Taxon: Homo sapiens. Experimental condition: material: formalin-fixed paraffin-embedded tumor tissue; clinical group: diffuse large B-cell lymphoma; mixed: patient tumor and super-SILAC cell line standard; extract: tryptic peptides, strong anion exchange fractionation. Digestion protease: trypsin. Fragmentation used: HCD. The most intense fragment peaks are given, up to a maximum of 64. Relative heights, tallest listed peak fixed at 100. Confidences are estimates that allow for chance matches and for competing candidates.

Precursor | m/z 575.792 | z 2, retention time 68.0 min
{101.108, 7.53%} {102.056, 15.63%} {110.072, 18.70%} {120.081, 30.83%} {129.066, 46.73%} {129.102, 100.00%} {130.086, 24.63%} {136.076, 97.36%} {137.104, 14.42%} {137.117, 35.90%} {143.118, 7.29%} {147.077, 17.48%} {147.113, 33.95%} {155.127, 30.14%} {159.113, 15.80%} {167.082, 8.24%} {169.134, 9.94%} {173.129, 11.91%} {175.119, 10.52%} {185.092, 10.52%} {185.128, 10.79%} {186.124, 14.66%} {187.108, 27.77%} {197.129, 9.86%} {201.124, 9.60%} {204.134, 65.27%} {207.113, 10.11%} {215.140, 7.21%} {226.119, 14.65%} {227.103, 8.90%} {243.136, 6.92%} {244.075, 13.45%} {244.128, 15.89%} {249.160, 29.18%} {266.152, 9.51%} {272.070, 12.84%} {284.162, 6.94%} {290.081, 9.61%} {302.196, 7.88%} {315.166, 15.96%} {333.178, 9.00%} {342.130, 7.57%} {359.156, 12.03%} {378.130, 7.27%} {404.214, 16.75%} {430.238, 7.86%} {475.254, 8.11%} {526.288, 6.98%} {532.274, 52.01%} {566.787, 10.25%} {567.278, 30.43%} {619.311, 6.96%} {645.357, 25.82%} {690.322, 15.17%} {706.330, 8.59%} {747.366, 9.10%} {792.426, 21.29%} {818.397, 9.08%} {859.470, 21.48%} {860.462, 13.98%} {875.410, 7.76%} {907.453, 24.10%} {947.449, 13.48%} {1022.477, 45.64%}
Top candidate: KDDFLGAAEGK (0.99)
PTMs: none; Calculated monoisotopic mass: 1149.5666 Da; Intensity explained: 59%; Measured neutral mass: 1149.569 Da; Order taken from the database: none
Peak annotations: y1 147.113, y2 204.134, y3 333.178, y4 404.214, y5 475.254, y6 532.274, y7 645.357, y8 792.426, y9 907.453, y10 1022.477, b2 244.128, b3 359.156, b5 619.311, b7 747.366, b8 818.397, b9 947.449, y1-H2O 129.102, y1-NH3 130.086, y2-H2O 186.124, y2-NH3 187.108, y3-H2O 315.166, b2-H2O 226.119, b2-NH3 227.103, b3-NH3 342.130, a1 101.108, parent-H2O²⁺ 566.787, parent-NH3²⁺ 567.278, int GA 129.066, int DDF 378.130, Imm-E 102.056, Imm-F 120.081